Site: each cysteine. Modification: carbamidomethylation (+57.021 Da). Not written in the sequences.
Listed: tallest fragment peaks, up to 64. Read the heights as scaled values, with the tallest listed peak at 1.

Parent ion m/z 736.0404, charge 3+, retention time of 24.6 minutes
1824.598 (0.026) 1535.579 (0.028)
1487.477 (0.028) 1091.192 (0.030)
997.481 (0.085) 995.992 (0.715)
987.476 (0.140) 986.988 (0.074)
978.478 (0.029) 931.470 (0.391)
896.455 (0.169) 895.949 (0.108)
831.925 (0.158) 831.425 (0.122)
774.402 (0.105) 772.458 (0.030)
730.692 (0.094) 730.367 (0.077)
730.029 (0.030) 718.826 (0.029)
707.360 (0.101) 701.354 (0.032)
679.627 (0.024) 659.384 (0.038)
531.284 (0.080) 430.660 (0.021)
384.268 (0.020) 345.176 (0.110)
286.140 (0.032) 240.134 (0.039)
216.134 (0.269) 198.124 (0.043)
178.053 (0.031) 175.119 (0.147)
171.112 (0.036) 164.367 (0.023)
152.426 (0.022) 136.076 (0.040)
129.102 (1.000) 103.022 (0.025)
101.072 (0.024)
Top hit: SKEAENSRLCMQIKNLER (0.99)
Formula: C89H156N30O31S2; Protein's organism: Homo sapiens; Neutral mass: 2205.099 Da; Order taken from the database: S1-K2, S7-Q12, N15-E17
Assignments:
ion	m/z
imm. Q	101.072
y1	175.119
b2-H2O	198.124
b2	216.134
b3	345.176
y4	531.284
y5	659.384
parent-H2O+++	730.029
parent-NH3+++	730.367
y6	772.458
y12++	774.402
y13++	831.425
y13++ isotope	831.925
y14++	895.949
y14++ isotope	896.455
y15++	931.470
y16-H2O++	986.988
y16-NH3++	987.476
y16++	995.992

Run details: Sample: Homo sapiens. The sample: material: ejaculated spermatozoa. Protease for the digest: trypsin. MS2 fragmentation method: HCD.